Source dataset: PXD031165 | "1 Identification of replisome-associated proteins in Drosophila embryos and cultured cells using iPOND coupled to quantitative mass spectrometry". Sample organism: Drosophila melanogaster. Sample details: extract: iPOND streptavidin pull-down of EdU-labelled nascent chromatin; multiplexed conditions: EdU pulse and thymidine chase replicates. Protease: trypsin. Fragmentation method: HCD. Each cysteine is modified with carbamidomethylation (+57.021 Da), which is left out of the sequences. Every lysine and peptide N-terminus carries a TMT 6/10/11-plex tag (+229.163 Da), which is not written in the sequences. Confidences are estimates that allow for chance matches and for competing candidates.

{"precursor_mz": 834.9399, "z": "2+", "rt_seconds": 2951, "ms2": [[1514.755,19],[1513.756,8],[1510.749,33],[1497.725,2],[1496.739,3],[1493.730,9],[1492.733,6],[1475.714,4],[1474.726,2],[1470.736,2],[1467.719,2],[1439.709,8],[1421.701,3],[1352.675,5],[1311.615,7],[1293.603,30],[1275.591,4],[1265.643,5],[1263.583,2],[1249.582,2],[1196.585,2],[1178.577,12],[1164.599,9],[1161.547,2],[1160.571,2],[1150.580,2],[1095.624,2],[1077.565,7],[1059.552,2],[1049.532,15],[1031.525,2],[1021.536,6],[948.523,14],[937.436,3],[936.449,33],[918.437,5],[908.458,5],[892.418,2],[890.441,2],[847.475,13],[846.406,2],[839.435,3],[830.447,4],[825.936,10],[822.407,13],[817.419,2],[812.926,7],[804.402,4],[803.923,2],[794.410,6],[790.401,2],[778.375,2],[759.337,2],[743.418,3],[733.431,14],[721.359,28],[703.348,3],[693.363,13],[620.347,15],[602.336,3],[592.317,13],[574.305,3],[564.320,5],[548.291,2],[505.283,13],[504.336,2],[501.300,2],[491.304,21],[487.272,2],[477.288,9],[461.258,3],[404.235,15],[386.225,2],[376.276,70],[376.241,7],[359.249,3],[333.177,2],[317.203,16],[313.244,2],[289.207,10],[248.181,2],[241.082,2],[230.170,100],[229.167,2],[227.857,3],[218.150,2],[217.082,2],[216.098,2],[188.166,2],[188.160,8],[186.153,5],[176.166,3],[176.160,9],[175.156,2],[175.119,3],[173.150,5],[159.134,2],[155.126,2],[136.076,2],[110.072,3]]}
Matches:
1) SSTSETNLEDK [99%]
PTMs: only the fixed ones
Molecular formula: C63[13C]8H119N15[15N]2O28
Matched intensity: 73%
Taxon: Drosophila melanogaster
Assigned peaks: 216.098 is TN internal; 217.082 is SE internal; 230.170 is tag ion; 289.207 is a1+; 317.203 is b1+; 359.249 is y1-NH3+; 376.241 is a2+; 376.276 is y1+; 386.225 is b2-H2O+; 404.235 is b2+; 477.288 is a3+; 487.272 is b3-H2O+; 491.304 is y2+; 505.283 is b3+; 564.320 is a4+; 574.305 is b4-H2O+; 592.317 is b4+; 602.336 is y3-H2O+; 620.347 is y3+; 693.363 is a5+; 703.348 is b5-H2O+; 721.359 is b5+; 733.431 is y4+; 794.410 is a6+; 804.402 is b6-H2O+; 822.407 is b6+; 825.936 is p-H2O++; 830.447 is y5-NH3+; 847.475 is y5+; 908.458 is a7+; 918.437 is b7-H2O+; 936.449 is b7+; 948.523 is y6+; 1021.536 is a8+; 1031.525 is b8-H2O+; 1049.532 is b8+; 1059.552 is y7-H2O+; 1077.565 is y7+; 1150.580 is a9+; 1160.571 is b9-H2O+; 1161.547 is b9-NH3+; 1164.599 is y8+; 1178.577 is b9+; 1265.643 is y9+; 1275.591 is b10-H2O+; 1293.603 is b10+; 1352.675 is y10+